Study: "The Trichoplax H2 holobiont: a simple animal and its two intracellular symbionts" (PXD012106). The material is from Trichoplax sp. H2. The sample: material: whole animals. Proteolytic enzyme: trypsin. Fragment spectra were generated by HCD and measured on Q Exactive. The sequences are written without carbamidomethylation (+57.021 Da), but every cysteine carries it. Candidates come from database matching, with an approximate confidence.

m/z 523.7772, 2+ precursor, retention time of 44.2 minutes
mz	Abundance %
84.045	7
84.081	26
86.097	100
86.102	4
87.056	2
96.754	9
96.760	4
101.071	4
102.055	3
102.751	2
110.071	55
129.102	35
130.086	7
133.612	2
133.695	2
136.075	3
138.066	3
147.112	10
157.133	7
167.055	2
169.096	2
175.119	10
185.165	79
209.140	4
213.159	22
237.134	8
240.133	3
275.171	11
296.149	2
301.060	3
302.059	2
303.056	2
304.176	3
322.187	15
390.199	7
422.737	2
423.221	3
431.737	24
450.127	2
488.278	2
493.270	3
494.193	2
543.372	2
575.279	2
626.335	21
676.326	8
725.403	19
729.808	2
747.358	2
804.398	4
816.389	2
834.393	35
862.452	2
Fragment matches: 147.112 -> y1, 275.171 -> y3, 390.199 -> y4, 575.279 -> y6, 676.326 -> y7, 747.358 -> y8, 834.393 -> y9, 213.159 -> b2, 129.102 -> y1-H2O, 130.086 -> y1-NH3, 816.389 -> y9-H2O, 185.165 -> a2, 84.081 -> immonium K-NH3, 86.097 -> immonium L/I, 87.056 -> immonium N
Best hit: IVSATNADGAK (confidence 99%)
Elemental formula: C43H75N13O17; Error: -0.5 ppm; Explained intensity: 59%; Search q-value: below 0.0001